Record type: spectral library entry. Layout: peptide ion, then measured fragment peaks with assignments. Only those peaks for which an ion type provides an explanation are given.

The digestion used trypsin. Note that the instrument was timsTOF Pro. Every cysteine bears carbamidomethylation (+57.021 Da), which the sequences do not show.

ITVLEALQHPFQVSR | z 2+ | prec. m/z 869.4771
296.197 | 9.75 b3-H2O+; 314.201 | 21.22 b3+;
342.202 | 7.48 VLE internal; 361.219 | 16.09 y3+;
489.272 | 8.31 y4+; 591.821 | 7.48 y10++;
592.321 | 9.36 y10++ iso1; 627.363 | 38.90 b6+;
704.364 | 8.91 y12-NH3++; 712.882 | 7.17 y12++;
715.384 | 9.52 y6-H2O+; 722.437 | 6.95 b7-H2O+;
733.391 | 100.00 y6+; 740.460 | 16.09 b7+;
812.936 | 8.23 y14++; 813.437 | 11.78 y14++ iso1;
860.972 | 7.03 parent-NH3++; 998.512 | 25.16 y8+;
1005.571 | 20.24 b9+; 1111.585 | 8.76 y9+
Estimated confidence: 0.99

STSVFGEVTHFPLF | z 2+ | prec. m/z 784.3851
258.107 | 79.69 b3-H2O+; 276.117 | 31.42 b3+;
279.169 | 26.66 y2+; 357.172 | 75.93 b4-H2O+;
375.183 | 72.61 b4+; 376.220 | 29.69 y3+;
386.180 | 19.02 THF internal; 504.241 | 61.23 b5-H2O+;
522.243 | 21.18 b5+; 523.285 | 40.21 y4+;
561.262 | 20.03 b6-H2O+; 597.293 | 17.43 y10++;
646.828 | 19.74 y11++; 660.343 | 36.89 y5+;
708.307 | 17.58 b7+; 761.396 | 100.00 y6+;
775.870 | 18.87 parent-NH3++; 789.364 | 17.72 b8-H2O+;
860.470 | 28.96 y7+; 1028.507 | 22.05 y9-H2O+;
1046.523 | 91.21 y9+; 1192.549 | 27.22 b11+;
1193.588 | 79.10 y10+
Estimated confidence: 0.99

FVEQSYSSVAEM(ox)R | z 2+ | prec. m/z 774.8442
376.175 | 22.13 b3+; 451.192 | 23.30 y3+;
458.228 | 23.08 y4-CH4SO+; 504.236 | 26.27 b4+;
522.224 | 54.49 y4+; 523.234 | 25.42 y9++;
573.264 | 14.15 b5-H2O+; 587.258 | 13.83 y10++;
591.274 | 23.30 b5+; 621.293 | 37.67 y5+;
643.263 | 11.81 y11-NH3++; 644.331 | 14.58 y6-CH4SO+;
651.775 | 13.62 y11++; 701.315 | 13.20 y12++;
708.326 | 70.21 y6+; 742.846 | 13.51 parent-CH4SO++;
766.341 | 15.86 parent-NH3++; 777.332 | 18.30 y7-H2O+;
795.354 | 98.29 y7+; 894.420 | 30.42 y8-CH4SO+;
958.418 | 95.21 y8+; 1045.450 | 100.00 y9+;
1173.506 | 56.15 y10+
Estimated confidence: 0.99